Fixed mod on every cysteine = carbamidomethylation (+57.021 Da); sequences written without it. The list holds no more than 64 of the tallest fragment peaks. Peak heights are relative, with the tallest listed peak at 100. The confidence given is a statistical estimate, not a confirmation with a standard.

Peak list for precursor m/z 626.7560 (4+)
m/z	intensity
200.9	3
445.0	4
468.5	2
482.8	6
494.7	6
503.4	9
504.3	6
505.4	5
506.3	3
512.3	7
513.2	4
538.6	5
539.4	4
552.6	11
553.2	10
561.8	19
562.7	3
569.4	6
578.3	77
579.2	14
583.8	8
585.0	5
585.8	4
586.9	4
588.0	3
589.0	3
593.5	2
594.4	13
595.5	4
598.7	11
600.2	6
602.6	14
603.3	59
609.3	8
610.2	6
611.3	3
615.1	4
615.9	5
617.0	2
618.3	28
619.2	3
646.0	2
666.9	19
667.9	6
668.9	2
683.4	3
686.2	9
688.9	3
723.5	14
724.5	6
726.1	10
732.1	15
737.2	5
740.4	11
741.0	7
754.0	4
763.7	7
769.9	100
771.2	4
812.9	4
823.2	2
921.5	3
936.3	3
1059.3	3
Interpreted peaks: y4+ (512.3) | y10++ (666.9) | y11++ (723.5) | y16+++ (686.2) | y17+++ (740.4) | b5+ (609.3) | b9+ (1059.3) | b10++ (586.9) | p-H3PO4++++ (602.6)
Proposed sequence: GDIYCS(ph)DPALYCPDEREHAR 85%; GDIY(ph)CSDPALYCPDEREHAR 5%
Modifications: phosphorylation on S6 | Calculated mass: 2502.9934 Da | Mass error: +0.6 ppm | Explained intensity: 14% | Cleavages seen: 6 of 19 | From protein: Brain-enriched guanylate kinase-associated protein (Begain, Q68EF6) | Location: 224-243 | Measured neutral mass: 2502.995 Da | Residues the ladder does not order: G1-I3, S6-A9, Y11-R16, E17-R20

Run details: The sample originates from Mus musculus. Hippocampus lysed in 2% SDS with protease/phosphatase inhibitors, FASP digestion with LysC/trypsin, C18 desalting, TiO2 phosphopeptide enrichment; 300 ng injected, randomized; NanoAcquity UPLC with Orbitrap Elite LC-MS/MS. Proteins were cut into peptides with trypsin. Measured on LTQ Orbitrap Elite (CID). Fragment tolerance: 0.5 m/z.